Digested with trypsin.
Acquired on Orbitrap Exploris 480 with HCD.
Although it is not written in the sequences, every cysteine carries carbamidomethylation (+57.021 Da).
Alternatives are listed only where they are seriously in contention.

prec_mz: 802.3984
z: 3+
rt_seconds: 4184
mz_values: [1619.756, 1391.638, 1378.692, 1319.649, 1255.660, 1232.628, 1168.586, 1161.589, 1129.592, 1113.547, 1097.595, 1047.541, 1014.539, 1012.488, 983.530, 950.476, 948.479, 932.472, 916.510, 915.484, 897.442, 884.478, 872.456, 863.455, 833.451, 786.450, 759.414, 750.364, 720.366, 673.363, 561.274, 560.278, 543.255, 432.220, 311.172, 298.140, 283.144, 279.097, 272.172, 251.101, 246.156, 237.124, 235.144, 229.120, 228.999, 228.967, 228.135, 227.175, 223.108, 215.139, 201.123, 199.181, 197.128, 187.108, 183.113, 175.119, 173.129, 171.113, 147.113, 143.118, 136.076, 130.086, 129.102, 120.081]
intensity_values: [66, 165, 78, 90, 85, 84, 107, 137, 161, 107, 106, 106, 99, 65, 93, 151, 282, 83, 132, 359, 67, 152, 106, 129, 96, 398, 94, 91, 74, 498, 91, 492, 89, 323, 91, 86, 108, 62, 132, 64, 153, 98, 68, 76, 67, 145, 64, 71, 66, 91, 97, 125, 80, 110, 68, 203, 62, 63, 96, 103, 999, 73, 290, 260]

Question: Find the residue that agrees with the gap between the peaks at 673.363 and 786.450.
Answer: The residue matching the gap of 113.087 is leucine or isoleucine (L/I), residue mass 113.084.

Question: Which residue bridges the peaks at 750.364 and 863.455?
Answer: Measured gap 113.091 versus residue mass 113.084: a match to leucine or isoleucine (L/I).

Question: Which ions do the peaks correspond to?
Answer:
- imm Y, 136.076
- y6, 673.363
- y5, 560.278
- y7, 786.450
- y8, 915.484
- y4, 432.220
- y1, 175.119
- b11, 1391.638
- y10, 1129.592
- y2, 246.156
- b8, 950.476
- b7, 863.455
- internal LL-CO, 199.181
- b9, 1113.547
- y9, 1014.539
- internal LS, 201.123
- b6, 750.364
- y5-NH3, 543.255
- b8-H2O, 932.472
- internal DL, 229.120
- internal LL, 227.175
- internal LS-H2O, 183.113
- internal SY-CO, 223.108
- b13, 1619.756
- internal SY, 251.101
- internal LS-CO, 173.129
- internal YD, 279.097

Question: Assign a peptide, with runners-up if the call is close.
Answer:
1. TKYEDLLSYYDVELIQGEAR, 0.98

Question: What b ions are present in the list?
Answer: b6, b7, b8, b9, b11 and b13.

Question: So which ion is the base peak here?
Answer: That's imm Y at m/z 136.076, in other words the immonium ion of tyrosine.